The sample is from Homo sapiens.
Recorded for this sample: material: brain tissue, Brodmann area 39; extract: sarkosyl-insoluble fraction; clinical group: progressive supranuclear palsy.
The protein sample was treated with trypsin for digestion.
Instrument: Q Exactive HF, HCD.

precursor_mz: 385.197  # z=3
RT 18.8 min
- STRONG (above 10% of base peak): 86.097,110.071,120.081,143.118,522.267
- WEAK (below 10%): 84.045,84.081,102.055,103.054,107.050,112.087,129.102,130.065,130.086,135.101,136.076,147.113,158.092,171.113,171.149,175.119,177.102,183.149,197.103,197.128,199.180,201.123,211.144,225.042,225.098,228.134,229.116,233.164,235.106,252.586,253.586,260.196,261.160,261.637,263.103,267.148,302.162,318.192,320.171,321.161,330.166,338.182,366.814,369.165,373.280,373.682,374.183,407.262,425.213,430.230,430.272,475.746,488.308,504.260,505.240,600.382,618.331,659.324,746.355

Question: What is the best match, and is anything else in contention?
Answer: FFLSHPSYR
How sure: confident

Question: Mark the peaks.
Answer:
| m/z | ion |
|---|---|
| 86.097 | immonium L/I |
| 110.071 | immonium H |
| 112.087 | immonium R-NH3 |
| 120.081 | immonium F |
| 136.076 | immonium Y |
| 158.092 | y_1-NH3 |
| 175.119 | y_1 |
| 197.103 | int. SH-CO |
| 201.123 | int. LS |
| 225.098 | int. SH |
| 233.164 | int. FL-CO |
| 261.160 | int. FL |
| 261.637 | y_4²⁺ |
| 267.148 | a_2 |
| 320.171 | y_2-H2O |
| 330.166 | y_5²⁺ |
| 338.182 | y_2 |
| 373.682 | y_6²⁺ |
| 425.213 | y_3 |
| 504.260 | y_4-H2O |
| 505.240 | y_4-NH3 |
| 522.267 | y_4 |
| 659.324 | y_5 |
| 746.355 | y_6 |

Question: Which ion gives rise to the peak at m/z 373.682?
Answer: The peak at m/z 373.682 is assigned to y_6²⁺, which represents the last 6 residues (SHPSYR), charge 2+.